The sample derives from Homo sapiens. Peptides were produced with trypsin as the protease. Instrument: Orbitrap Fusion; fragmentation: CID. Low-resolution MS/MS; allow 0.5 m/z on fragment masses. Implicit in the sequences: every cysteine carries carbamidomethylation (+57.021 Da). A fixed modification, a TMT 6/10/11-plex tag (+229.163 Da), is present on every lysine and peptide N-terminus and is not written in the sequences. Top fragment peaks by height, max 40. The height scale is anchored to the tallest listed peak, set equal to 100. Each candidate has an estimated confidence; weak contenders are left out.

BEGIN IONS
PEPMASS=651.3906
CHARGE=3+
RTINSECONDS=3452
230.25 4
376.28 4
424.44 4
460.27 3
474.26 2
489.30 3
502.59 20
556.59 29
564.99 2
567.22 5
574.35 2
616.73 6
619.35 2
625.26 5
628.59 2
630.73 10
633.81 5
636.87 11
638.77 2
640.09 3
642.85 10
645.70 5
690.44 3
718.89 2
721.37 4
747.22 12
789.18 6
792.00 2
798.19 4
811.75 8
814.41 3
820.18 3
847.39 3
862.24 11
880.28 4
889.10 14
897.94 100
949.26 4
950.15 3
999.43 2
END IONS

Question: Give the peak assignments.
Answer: y1 +K 376.28, y3 2+ +NK 424.44, y5 2+ +GV 502.59, y7 2+ +VE 616.73, y10 2+ +GGF 747.22, y11 2+ +E 811.75, b2 +TE 460.27, b4 +GG 574.35, b5 +F 721.37, b11 2+ 789.18, a3 489.30

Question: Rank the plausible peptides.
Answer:
  TEGGFVEGVNKK	90%

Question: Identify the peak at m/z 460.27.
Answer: m/z 460.27 is identified as b2, representing the first 2 residues (TE), charge 1+.

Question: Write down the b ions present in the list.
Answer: b2, b4, b5 and b11.